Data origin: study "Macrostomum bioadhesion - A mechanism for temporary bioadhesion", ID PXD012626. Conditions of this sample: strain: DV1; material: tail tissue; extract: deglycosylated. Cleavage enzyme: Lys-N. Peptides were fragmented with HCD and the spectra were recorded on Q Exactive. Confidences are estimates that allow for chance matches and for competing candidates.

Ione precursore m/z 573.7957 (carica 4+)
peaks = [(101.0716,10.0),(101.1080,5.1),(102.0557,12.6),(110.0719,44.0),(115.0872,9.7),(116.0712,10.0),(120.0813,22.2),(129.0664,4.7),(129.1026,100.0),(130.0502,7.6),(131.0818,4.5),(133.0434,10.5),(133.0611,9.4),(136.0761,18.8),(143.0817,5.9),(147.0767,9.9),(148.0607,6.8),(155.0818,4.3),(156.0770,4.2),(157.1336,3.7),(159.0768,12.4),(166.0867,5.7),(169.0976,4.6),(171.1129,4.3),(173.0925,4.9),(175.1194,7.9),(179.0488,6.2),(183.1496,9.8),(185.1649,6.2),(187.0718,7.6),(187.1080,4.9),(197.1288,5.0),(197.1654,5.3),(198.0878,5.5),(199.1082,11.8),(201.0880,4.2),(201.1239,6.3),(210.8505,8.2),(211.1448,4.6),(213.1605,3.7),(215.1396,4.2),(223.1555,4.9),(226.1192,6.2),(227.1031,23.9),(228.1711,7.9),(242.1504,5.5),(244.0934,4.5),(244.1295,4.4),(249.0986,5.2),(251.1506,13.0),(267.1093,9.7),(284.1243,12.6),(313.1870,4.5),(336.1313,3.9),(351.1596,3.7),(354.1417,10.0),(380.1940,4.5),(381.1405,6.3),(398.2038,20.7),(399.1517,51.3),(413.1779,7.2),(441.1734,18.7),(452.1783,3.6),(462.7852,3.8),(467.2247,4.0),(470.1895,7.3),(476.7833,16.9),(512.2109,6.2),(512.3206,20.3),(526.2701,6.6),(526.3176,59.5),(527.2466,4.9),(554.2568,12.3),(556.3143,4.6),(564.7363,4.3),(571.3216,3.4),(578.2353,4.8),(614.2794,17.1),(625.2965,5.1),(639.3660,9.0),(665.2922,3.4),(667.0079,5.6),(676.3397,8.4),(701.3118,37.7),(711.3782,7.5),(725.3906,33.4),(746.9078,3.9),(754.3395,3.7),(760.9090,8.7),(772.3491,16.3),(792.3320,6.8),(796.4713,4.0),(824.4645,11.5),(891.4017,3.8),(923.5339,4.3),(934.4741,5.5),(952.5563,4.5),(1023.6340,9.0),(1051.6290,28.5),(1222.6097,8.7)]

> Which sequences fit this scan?
KVIETRGPAVPEGDAASSEHLE
Confidence: firm, 99%
Competing matches: none

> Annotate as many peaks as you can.
101.1080 [a1] | 102.0557 [immonium E] | 110.0719 [immonium H] | 130.0502 [y1-H2O] | 148.0607 [y1] | 211.1448 [b2-NH3] | 226.1192 [internal GPA] | 228.1711 [b2] | 244.0934 [internal GDA] | 284.1243 [internal PEG] | 336.1313 [internal SEH-H2O] | 351.1596 [y6²⁺] | 354.1417 [internal SEH] | 380.1940 [y3-H2O] | 398.2038 [y3] | 399.1517 [internal PEGD] | 441.1734 [internal SSEH] | 467.2247 [internal SEHL] | 470.1895 [internal PEGDA] | 476.7833 [b9²⁺] | 526.3176 [b10²⁺] | 527.2466 [y4] | 614.2794 [y5] | 639.3660 [b12²⁺] | 701.3118 [y6] | 725.3906 [b14²⁺] | 754.3395 [y7-H2O] | 760.9090 [b15²⁺] | 772.3491 [y7] | 952.5563 [b9] | 1023.6340 [a10] | 1051.6290 [b10]